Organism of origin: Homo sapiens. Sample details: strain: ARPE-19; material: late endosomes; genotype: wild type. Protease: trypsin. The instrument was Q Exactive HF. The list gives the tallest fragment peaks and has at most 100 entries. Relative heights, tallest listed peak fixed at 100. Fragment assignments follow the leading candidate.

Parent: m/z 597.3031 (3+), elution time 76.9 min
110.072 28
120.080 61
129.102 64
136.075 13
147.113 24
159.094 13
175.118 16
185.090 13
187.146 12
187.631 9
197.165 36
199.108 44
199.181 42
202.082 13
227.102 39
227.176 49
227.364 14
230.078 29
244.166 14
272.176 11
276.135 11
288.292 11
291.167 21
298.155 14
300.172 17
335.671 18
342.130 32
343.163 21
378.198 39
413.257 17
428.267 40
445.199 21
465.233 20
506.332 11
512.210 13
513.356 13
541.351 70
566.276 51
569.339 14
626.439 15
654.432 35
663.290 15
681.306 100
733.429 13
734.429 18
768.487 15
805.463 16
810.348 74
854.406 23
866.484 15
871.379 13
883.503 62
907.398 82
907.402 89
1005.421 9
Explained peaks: 681.306 is y_7; 907.402 is y_9; 810.348 is y_8; 541.351 is b_4; 129.102 is y_1-H2O; 883.503 is b_7; 566.276 is y_6; 227.176 is int(LL); 199.108 is int(PE-CO); 199.181 is int(LL-CO); 428.267 is b_3; 227.102 is int(PE); 378.198 is y_4; 654.432 is b_5; 342.130 is int(DPE); 230.078 is int(ND); 147.113 is y_1; 343.163 is int(LND); 445.199 is y_9-H2O(2+); 291.167 is y_3; 465.233 is y_5; 413.257 is int(WLL); 300.172 is int(WL); 663.290 is y_7-H2O; 626.439 is a_5; 866.484 is b_7-NH3; 298.155 is b_2-NH3; 159.094 is imm W; 202.082 is int(ND-CO); 513.356 is a_4; 272.176 is int(WL-CO)
Sequence: KWLLLNDPEDTSSGSK
Confidence: 99%
Close rivals: nothing close
PTMs: none; Elemental formula: C78H124N20O28; Monoisotopic mass: 1788.8894 Da; Mass error: -1.1 ppm; Intensity explained: 70%; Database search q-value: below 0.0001; Protein match: Myoferlin (MYOF, Q9NZM1); Species: Homo sapiens